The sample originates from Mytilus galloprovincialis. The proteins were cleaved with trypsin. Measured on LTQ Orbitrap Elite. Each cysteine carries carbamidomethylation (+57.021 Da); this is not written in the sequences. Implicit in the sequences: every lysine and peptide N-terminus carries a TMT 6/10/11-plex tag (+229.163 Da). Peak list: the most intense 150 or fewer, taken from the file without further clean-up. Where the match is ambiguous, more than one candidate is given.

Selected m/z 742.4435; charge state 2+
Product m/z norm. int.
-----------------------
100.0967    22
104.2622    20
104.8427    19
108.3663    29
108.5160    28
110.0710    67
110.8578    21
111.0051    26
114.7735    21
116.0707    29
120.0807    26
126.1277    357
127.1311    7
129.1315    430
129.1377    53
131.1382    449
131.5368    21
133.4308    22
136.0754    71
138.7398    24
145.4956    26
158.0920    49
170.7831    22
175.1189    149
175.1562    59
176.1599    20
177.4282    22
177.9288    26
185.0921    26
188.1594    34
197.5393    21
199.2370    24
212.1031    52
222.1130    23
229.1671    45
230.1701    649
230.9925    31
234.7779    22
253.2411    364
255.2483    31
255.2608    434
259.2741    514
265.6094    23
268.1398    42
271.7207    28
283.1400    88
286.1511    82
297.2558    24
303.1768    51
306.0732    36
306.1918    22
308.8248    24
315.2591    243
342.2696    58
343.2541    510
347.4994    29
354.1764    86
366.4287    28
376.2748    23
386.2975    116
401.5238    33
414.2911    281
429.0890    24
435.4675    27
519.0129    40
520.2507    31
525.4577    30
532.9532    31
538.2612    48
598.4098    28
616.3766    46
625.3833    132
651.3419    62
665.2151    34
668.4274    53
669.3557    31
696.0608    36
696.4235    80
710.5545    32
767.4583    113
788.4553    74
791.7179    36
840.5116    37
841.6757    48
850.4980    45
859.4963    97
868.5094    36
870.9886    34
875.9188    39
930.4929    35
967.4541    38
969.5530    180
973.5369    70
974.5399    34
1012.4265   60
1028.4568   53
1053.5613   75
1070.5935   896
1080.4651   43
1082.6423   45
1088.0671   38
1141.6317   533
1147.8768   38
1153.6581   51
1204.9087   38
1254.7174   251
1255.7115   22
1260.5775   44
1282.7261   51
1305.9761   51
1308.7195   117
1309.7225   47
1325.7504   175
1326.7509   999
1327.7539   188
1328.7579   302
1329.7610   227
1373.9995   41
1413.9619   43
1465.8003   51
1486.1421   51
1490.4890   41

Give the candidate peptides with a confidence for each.
LAPNAATTLVQR (confidence 0.99)

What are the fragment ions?
175.1189 y1, 303.1768 y2, 616.3766 y5, 788.4553 y7, 859.4963 y8, 973.5369 y9, 1070.5935 y10, 1141.6317 y11, 343.2541 b1, 414.2911 b2, 625.3833 b4, 696.4235 b5, 767.4583 b6, 868.5094 b7, 969.5530 b8, 1082.6423 b9, 158.0920 y1-NH3, 286.1511 y2-NH3, 1053.5613 y10-NH3, 850.4980 b7-H2O, 315.2591 a1, 386.2975 a2, 668.4274 a5, 840.5116 a7, 283.1400 int(APN), 354.1764 int(APNA), 230.1701 whole tag, 126.1277 tag reporter, 127.1311 tag reporter, 129.1315 tag reporter, 129.1377 tag reporter, 131.1382 tag reporter, 974.5399 y9+i

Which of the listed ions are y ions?
y1, y2, y5, y7, y8, y9, y10 and y11.

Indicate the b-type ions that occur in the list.
b1, b2, b4, b5, b6, b7, b8 and b9.

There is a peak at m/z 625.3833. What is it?
You are looking at b4 at m/z 625.3833, which corresponds to the first 4 residues (LAPN), charge 1+.

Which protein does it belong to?
Centrosomal protein CEP41 (MGAL_10B063137, A0A8B6BVY8), residues 242 to 253.